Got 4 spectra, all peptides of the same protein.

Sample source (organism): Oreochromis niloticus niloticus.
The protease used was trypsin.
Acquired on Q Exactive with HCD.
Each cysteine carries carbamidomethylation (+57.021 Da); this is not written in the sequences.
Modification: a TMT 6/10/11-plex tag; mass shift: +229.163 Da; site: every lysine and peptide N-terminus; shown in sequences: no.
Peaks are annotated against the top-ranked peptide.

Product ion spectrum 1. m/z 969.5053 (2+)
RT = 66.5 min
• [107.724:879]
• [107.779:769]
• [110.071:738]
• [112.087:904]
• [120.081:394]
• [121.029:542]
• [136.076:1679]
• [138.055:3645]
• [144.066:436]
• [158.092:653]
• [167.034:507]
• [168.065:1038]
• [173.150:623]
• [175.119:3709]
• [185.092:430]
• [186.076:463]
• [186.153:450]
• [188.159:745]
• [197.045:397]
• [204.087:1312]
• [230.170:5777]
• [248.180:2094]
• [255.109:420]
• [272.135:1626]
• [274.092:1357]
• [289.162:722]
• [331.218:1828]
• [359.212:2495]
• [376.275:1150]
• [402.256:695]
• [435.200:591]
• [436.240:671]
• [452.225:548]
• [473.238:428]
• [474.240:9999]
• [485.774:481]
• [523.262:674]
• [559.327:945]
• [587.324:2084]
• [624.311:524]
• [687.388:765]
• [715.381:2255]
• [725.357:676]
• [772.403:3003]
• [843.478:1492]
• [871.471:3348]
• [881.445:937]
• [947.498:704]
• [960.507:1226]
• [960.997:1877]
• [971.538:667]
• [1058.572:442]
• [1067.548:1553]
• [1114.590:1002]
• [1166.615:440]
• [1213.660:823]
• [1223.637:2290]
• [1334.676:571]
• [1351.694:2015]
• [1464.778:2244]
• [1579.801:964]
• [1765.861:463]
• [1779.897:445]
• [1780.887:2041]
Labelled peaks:
- Imm-R-NH3, 112.09
- Imm-Y, 136.08
- y1-NH3, 158.09
- y1, 175.12
- cleaved tag, 230.17
- y2-NH3, 272.14
- y2, 289.16
- a1, 331.22
- b1, 359.21
- y3-NH3, 435.20
- y3, 452.23
- b2, 474.24
- y4, 523.26
- a3, 559.33
- b3, 587.32
- y5, 624.31
- a4, 687.39
- b4, 715.38
- y6, 725.36
- b5, 772.40
- a6, 843.48
- b6, 871.47
- y8, 881.45
- precursor-H2O++, 960.51
- precursor-NH3++, 961.00
- y10, 1067.55
- b9, 1114.59
- y11, 1166.62
- b10, 1213.66
- y12, 1223.64
- y13-NH3, 1334.68
- y13, 1351.69
- y14, 1464.78
- y15, 1579.80
Candidates:
#1 EDIQGVVSGVTTAYNR	0.99

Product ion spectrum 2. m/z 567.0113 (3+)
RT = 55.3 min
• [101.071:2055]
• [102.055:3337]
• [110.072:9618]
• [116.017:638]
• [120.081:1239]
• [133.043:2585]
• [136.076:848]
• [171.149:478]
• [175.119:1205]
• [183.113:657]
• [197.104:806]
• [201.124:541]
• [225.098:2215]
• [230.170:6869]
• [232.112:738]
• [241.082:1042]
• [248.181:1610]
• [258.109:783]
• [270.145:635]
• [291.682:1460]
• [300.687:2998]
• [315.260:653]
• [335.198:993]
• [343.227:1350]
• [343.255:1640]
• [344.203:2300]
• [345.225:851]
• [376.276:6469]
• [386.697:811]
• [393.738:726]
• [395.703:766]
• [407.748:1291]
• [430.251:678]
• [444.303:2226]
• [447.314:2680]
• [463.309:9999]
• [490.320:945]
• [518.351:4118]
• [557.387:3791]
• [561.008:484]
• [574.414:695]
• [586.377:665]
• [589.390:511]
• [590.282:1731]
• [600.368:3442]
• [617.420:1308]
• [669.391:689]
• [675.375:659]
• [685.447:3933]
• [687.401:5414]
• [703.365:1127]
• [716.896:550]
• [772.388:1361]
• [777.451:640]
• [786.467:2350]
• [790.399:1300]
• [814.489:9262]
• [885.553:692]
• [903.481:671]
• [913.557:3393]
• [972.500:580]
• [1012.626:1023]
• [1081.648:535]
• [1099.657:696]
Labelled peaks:
- Imm-Q, 101.07
- Imm-E, 102.06
- Imm-H, 110.07
- internal SH-CO, 197.10
- internal SH, 225.10
- cleaved tag, 230.17
- internal QE, 258.11
- y3-H2O++, 291.68
- y3++, 300.69
- a1, 315.26
- y4-H2O++, 335.20
- b1, 343.26
- y4++, 344.20
- y1, 376.28
- y5++, 393.74
- b2, 444.30
- y2, 463.31
- b3, 557.39
- precursor-H2O+++, 561.01
- y3, 600.37
- y4-H2O, 669.39
- b4, 685.45
- y4, 687.40
- y5, 786.47
- b5, 814.49
- b6, 913.56
- b7, 1012.63
- b8-H2O, 1081.65
- b8, 1099.66
Candidates:
#1 ITLQEVVSHSK	0.99

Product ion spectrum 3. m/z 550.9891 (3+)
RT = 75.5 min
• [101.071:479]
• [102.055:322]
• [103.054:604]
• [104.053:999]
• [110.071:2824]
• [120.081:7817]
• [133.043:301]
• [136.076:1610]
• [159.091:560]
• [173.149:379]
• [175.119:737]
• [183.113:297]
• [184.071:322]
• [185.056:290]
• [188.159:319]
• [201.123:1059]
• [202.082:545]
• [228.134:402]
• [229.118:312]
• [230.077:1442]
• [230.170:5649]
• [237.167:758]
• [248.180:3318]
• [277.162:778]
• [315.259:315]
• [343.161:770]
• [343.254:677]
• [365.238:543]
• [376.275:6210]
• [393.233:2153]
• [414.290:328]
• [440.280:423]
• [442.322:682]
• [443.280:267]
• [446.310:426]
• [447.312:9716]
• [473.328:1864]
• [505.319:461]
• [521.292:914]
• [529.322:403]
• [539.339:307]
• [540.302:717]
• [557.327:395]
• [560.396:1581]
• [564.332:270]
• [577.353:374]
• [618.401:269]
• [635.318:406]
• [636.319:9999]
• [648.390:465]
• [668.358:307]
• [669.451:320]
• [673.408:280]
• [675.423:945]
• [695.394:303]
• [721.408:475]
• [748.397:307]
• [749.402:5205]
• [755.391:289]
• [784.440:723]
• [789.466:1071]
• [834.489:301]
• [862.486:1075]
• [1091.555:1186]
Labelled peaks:
- Imm-Q, 101.07
- Imm-Y, 136.08
- internal DL-CO, 201.12
- internal ND-CO, 202.08
- internal IN, 228.13
- internal DL, 229.12
- internal ND, 230.08
- cleaved tag, 230.17
- internal IND, 343.16
- a1, 365.24
- y1, 376.28
- b1, 393.23
- y2, 447.31
- b2, 521.29
- y3, 560.40
- b3, 636.32
- y4, 675.42
- a4, 721.41
- b4, 749.40
- y5, 789.47
- a5, 834.49
- b5, 862.49
- b7, 1091.56
Candidates:
#1 YQDLINDIAK	0.99

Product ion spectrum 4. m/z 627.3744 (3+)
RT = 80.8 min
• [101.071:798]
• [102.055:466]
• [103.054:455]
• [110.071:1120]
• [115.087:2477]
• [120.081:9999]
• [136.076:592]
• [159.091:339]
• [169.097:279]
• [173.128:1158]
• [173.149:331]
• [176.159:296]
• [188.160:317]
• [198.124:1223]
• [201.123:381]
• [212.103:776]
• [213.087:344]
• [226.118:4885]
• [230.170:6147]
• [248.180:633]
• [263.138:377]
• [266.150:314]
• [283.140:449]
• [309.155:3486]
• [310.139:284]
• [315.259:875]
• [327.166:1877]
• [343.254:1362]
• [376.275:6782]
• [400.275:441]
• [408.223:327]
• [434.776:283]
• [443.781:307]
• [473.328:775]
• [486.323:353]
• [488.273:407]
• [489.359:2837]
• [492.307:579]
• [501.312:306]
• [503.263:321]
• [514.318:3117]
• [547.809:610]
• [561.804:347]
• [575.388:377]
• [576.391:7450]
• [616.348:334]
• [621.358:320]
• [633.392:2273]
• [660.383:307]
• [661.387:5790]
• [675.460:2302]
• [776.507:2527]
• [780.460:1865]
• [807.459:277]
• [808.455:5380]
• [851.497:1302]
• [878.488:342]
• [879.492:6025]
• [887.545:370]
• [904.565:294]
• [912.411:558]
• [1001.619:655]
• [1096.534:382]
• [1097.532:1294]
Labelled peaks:
- Imm-Q, 101.07
- Imm-F, 120.08
- internal AP, 169.10
- internal TV-CO, 173.13
- internal PQ-CO, 198.12
- internal TV, 201.12
- internal PQ, 226.12
- cleaved tag, 230.17
- internal PQT-H2O, 309.16
- a1, 315.26
- internal PQT, 327.17
- b1, 343.25
- y1, 376.28
- b2, 400.28
- y6-H2O++, 443.78
- a3, 486.32
- y2, 489.36
- y7-H2O++, 492.31
- y7++, 501.31
- b3, 514.32
- y3, 576.39
- a4, 633.39
- b4, 661.39
- y4, 675.46
- y5, 776.51
- a5, 780.46
- b5, 808.46
- a6, 851.50
- b6, 879.49
- y6-NH3, 887.55
- y6, 904.57
- y7, 1001.62
Candidates:
#1 LGNFFAPQTVSLK	0.99

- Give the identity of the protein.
  IQ motif containing GTPase activating protein 1 (IQGAP1, A0A669CD18).